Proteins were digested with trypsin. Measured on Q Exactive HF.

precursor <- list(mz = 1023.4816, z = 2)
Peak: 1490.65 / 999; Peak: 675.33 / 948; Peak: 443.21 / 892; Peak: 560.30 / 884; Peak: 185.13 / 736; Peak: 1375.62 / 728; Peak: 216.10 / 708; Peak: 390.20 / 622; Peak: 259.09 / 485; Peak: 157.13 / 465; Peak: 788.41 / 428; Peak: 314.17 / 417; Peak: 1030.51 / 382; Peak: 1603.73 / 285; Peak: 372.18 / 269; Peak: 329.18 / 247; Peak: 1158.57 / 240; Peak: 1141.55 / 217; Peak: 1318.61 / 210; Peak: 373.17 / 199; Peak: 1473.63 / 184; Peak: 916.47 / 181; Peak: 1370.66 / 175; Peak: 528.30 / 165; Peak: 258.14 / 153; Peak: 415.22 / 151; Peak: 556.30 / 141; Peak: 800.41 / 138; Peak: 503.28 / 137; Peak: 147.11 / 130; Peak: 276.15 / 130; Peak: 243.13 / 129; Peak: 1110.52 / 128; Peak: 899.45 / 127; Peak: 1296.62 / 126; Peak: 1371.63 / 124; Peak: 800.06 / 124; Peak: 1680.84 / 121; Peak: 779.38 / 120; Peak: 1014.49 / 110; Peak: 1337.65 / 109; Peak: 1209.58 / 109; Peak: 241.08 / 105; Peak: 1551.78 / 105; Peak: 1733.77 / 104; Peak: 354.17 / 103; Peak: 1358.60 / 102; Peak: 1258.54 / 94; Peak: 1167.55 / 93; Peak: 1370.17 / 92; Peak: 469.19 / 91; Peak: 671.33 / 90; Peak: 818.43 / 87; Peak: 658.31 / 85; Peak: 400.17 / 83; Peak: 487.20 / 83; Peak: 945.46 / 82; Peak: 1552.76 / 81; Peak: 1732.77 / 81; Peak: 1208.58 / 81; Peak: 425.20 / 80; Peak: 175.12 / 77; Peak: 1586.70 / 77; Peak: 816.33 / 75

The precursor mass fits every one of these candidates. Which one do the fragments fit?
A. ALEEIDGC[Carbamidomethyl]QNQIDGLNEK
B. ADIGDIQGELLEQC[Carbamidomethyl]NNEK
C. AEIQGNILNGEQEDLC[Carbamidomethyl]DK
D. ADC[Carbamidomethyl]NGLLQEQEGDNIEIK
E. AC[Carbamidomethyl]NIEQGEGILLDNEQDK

A (ALEEIDGC[Carbamidomethyl]QNQIDGLNEK).

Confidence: fairly confident
Annotated peaks: 147.11: y1, 157.13: a2, 185.13: b2, 241.08: internal EE-18, 243.13: internal LE, 258.14: y2-18, 259.09: internal EE, 276.15: y2, 314.17: b3, 372.18: internal LEE, 373.17: y3-17, 390.20: y3, 415.22: a4, 425.20: b4-18, 443.21: b4, 487.20: internal EEID, 503.28: y4, 528.30: a5, 556.30: b5, 560.30: y5, 658.31: y6-17, 671.33: b6, 675.33: y6, 788.41: y7, 899.45: y8-17, 916.47: y8, 1030.51: y9, 1141.55: y10-17, 1158.57: y10, 1258.54: b11, 1318.61: y11, 1358.60: y12-17, 1375.62: y12, 1473.63: y13-17, 1490.65: y13, 1586.70: y14-17, 1603.73: y14, 1732.77: y15, 1733.77: y15 iso1
Probable second peptide in the scan: SQIFSTASDNQHTVTIQVYEGERPMTK (3+, m/z 1023.16): 216.10: b2, 329.18: b3, 1110.52: y9, 1337.65: y11, 1551.78: y13